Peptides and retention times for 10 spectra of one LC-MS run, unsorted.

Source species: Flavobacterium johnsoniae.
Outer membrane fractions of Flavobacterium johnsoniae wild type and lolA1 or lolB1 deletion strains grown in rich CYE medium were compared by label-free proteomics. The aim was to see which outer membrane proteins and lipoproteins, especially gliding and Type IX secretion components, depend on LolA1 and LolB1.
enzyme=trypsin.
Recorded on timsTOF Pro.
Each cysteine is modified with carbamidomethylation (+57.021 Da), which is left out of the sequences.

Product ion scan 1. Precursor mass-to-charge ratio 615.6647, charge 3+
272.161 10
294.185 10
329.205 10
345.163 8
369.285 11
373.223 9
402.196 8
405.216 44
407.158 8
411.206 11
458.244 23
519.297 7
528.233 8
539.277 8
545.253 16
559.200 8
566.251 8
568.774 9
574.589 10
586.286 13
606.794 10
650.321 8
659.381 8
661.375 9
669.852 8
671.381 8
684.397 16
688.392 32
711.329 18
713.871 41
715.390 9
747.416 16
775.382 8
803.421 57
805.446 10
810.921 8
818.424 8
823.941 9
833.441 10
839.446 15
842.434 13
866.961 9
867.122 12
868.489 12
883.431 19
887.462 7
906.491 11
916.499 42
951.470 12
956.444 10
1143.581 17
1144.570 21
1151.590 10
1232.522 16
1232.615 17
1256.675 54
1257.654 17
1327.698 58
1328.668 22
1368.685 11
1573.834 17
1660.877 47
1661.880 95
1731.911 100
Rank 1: LASFVAISDVQKEYFK [99%]
Peaks accounted for: y15 at 1731.91; y11 at 1327.70; y10 at 1256.68; y14 at 1660.88; internal-ASFV at 405.22; y12^2 at 713.87; y13 at 1573.83; y9 at 1143.58; b7-18 at 684.40; y4 at 586.29; y6 at 842.43; b3 at 272.16; y2 at 294.19
Eluted at 43.7 min

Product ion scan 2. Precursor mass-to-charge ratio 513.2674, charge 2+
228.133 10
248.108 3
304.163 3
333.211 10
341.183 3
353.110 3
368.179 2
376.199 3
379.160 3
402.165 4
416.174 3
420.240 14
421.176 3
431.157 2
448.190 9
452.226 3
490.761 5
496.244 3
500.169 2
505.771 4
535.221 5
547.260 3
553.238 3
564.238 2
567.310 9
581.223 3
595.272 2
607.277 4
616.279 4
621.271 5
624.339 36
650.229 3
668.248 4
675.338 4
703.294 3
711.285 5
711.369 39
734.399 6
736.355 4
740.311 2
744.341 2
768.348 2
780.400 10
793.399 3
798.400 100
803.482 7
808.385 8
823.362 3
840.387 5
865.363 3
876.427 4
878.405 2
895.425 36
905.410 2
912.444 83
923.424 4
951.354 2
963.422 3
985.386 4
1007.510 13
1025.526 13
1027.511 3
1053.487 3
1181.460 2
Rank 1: INSSGFSSVK [99%]
Peaks accounted for: y8 at 798.40; y9 at 912.44; y7 at 711.37; y6 at 624.34; y9-17 at 895.43; y4 at 420.24; p at 1025.53; b2 at 228.13; y3 at 333.21; y8-18 at 780.40; y5 at 567.31; internal-SSGF at 379.16; y6-17^2 at 304.16
Eluted at 19.0 min

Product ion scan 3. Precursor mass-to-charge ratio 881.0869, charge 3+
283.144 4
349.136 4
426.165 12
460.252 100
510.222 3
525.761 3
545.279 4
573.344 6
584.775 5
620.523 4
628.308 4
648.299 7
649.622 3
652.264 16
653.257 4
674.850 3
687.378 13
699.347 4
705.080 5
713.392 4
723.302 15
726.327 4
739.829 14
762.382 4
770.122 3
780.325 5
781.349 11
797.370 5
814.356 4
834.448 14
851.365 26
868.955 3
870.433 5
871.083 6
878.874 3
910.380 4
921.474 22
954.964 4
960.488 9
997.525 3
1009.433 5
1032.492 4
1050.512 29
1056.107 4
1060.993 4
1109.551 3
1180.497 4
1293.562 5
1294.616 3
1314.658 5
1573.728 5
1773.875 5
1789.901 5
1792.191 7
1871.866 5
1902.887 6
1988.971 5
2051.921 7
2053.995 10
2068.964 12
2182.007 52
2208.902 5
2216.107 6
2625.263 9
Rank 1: YFDPEAGAGTGNLQGIESFNIPSTR [99%]
Peaks accounted for: y4 at 460.25; b21 at 2182.01; y9 at 1050.51; b8 at 851.37; y8 at 921.47; b5 at 652.26; b6 at 723.30; y7 at 834.45; y6 at 687.38; b3 at 426.17; b20 at 2068.96; b20-17 at 2051.92; y22 at 2216.11; y5 at 573.34; b16-18 at 1573.73; b10 at 1009.43; y17-17 at 1773.88; b13 at 1293.56; b7 at 780.33; b12 at 1180.50; y9-18 at 1032.49; a2 at 283.14; y9^2 at 525.76; y12^2 at 674.85
Eluted at 46.0 min

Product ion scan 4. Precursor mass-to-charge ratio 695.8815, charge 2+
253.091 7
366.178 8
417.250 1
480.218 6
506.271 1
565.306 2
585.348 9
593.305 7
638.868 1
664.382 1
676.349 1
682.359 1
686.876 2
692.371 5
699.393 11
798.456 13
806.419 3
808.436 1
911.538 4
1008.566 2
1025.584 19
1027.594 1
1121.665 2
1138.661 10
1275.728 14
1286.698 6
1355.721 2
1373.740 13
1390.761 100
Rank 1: DHINLVNPANKR [99%]
Peaks accounted for: p at 1390.76; y9 at 1025.58; y11 at 1275.73; y7 at 798.46; y6 at 699.39; y10 at 1138.66; y5 at 585.35; b3 at 366.18; b2 at 253.09; b5 at 593.31; b4 at 480.22; b6 at 692.37; y8 at 911.54; b7 at 806.42; a5 at 565.31; y9-17 at 1008.57; p-18^2 at 686.88; y6-17 at 682.36; y3 at 417.25
Eluted at 18.7 min

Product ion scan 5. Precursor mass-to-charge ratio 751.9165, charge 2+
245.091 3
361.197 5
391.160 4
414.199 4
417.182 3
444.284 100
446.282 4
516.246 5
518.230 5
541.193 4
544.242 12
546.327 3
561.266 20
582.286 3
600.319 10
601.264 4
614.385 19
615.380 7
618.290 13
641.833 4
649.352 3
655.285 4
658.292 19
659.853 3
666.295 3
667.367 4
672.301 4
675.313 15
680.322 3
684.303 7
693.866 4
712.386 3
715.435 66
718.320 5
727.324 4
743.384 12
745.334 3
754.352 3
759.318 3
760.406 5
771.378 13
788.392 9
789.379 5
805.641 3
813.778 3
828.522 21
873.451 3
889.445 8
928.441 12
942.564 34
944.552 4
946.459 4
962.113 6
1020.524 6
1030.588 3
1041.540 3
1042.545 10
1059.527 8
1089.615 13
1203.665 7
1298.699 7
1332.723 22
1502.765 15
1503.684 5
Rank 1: AVENFNITGIPISK [99%]
Peaks accounted for: y4 at 444.28; y7 at 715.44; y9 at 942.56; y12 at 1332.72; y8 at 828.52; b5 at 561.27; y6 at 614.39; b6-17 at 658.29; b6 at 675.31; y10 at 1089.62; b7-17 at 771.38; b5-17 at 544.24; b9-18 at 928.44; b7 at 788.39; b8 at 889.45; b10 at 1059.53; y11 at 1203.67; internal-ENF at 391.16; b9 at 946.46; b4 at 414.20; b10-18 at 1041.54
Eluted at 42.2 min

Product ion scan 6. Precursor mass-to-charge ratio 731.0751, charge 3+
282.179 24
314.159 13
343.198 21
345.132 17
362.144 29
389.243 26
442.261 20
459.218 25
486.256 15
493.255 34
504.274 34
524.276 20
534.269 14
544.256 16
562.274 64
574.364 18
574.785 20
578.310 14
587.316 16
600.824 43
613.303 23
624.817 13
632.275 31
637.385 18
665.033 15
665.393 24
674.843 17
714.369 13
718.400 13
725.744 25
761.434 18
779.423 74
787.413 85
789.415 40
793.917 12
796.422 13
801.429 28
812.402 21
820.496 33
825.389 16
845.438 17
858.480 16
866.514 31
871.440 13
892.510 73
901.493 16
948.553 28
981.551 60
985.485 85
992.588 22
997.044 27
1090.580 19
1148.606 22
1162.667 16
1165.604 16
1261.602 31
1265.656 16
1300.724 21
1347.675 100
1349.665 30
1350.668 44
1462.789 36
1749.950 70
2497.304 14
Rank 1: TQIVKPAQYGNVINYLEIK [99%]
Peaks accounted for: y6 at 779.42; y7 at 892.51; y15 at 1749.95; y17^2 at 981.55; b11^2 at 600.82; b8 at 866.51; y3 at 389.24; y5 at 665.39; b3 at 343.20; b4 at 442.26; y6-18 at 761.43; b15^2 at 845.44; y10 at 1162.67
Eluted at 44.3 min

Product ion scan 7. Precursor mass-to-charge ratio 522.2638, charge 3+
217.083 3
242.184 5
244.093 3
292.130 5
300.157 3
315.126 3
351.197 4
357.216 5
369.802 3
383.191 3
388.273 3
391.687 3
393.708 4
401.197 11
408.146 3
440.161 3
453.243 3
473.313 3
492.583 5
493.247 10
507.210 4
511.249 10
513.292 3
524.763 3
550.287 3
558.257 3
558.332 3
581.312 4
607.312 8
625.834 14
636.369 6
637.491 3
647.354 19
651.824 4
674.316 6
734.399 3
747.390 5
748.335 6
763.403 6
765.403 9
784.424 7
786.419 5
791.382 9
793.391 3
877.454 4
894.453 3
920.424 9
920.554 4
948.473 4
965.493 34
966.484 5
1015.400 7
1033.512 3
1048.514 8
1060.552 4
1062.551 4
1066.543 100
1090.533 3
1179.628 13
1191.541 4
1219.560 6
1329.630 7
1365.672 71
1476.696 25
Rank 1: AQDAITAMRPYAEK [99%]
Peaks accounted for: y9 at 1066.54; y12 at 1365.67; y8 at 965.49; y13-17 at 1476.70; y11^2 at 625.83; y10 at 1179.63; y9-18 at 1048.51; y5 at 607.31; y6 at 763.40; internal-AITA at 357.22; y10-18^2 at 581.31; y8-17 at 948.47; b3 at 315.13; y9-18^2 at 524.76; internal-QD at 244.09; y7 at 894.45; internal-DAI at 300.16
Eluted at 25.2 min

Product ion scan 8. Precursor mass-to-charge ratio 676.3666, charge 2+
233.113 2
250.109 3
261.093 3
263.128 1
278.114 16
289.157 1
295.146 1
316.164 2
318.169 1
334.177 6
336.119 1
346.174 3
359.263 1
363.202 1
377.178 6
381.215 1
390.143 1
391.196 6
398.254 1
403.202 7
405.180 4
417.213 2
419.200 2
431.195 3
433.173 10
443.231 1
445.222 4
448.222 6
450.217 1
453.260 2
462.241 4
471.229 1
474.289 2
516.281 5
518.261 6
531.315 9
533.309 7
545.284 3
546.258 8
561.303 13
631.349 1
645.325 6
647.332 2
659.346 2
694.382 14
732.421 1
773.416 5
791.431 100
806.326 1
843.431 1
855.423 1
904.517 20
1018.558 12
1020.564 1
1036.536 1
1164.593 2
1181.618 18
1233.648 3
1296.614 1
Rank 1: AVYNLPYGDIVK [99%]
Peaks accounted for: y7 at 791.43; y8 at 904.52; y10 at 1181.62; internal-YN at 278.11; y6 at 694.38; b5 at 561.30; y9 at 1018.56; internal-PYGD at 433.17; y5 at 531.32; internal-PYGDI at 546.26; a5 at 533.31; internal-PYGDIV at 645.33; b4 at 448.22; internal-YNL at 391.20; b3 at 334.18; y7-18 at 773.42; b4-17 at 431.20; y4 at 474.29; y10-17 at 1164.59; b3-18 at 316.16; y3 at 359.26; internal-YGD at 336.12
Eluted at 39.8 min

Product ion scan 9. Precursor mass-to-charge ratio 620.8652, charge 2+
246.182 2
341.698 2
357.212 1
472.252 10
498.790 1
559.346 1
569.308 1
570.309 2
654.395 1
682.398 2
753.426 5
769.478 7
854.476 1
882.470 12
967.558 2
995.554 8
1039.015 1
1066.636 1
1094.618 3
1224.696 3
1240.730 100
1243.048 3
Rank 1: RLSDPLAELVK [99%]
Peaks accounted for: p at 1240.73; b8 at 882.47; b4 at 472.25; b9 at 995.55; y7 at 769.48; b7 at 753.43; b10 at 1094.62; b6^2 at 341.70; y2 at 246.18; a9 at 967.56; y5 at 559.35; b5 at 569.31; a8 at 854.48
Eluted at 39.4 min

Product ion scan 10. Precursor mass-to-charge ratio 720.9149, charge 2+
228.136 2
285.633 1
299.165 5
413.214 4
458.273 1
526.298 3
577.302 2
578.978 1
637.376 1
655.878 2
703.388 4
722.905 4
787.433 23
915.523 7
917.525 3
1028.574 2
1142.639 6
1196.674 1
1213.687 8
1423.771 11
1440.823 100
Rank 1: NLANIKPLETTAR [99%]
Peaks accounted for: p at 1440.82; y7 at 787.43; y11 at 1213.69; y8 at 915.52; y10 at 1142.64; b4 at 413.21; b5 at 526.30; y5 at 577.30; b2 at 228.14; b6-17 at 637.38; y8^2 at 458.27; y11-17 at 1196.67
Eluted at 27.7 min